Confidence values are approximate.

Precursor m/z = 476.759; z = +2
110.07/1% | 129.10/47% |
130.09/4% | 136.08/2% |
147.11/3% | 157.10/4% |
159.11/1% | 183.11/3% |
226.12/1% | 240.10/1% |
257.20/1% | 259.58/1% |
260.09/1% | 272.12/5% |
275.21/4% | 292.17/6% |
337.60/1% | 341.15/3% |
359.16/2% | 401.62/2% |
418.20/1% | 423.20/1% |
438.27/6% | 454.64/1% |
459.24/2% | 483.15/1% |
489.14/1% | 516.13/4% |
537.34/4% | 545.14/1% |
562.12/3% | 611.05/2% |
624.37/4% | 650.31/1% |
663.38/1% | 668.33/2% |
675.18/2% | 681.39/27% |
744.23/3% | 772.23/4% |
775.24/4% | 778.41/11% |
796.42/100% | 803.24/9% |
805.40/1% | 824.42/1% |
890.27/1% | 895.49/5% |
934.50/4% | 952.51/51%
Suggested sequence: GVDGSVYKK (prob. 99%)
PTMs: none
Share of listed intensity explained: 81%
Backbone bonds with an ion: 8 of 8
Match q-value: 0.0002
Protein match: Hexokinase-2 (HK2, P52789)
Residues: 411-419
Protein's organism: Homo sapiens
Precursor neutral mass: 951.503 Da
Annotation:
147.11 y1
275.21 y2
438.27 y3
537.34 y4
624.37 y5
681.39 y6
796.42 y7
895.49 y8
157.10 b2
272.12 b3
130.09 y1-NH3
257.20 y2-H2O
663.38 y6-H2O
778.41 y7-H2O
129.10 a2
952.51 p
260.09 int(DGS)
292.17 int(YK)
359.16 int(VDGS)
136.08 immonium Y

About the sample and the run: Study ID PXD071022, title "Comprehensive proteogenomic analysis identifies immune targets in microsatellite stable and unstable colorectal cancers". The sample is from Homo sapiens. Conditions of this sample: material: primary tumor tissue (colon); clinical group: colorectal adenocarcinoma; extract: HLA class I peptides (W6/32 immunoprecipitation). Digestion: none; peptides measured without protease treatment. Acquired on Orbitrap Ascend.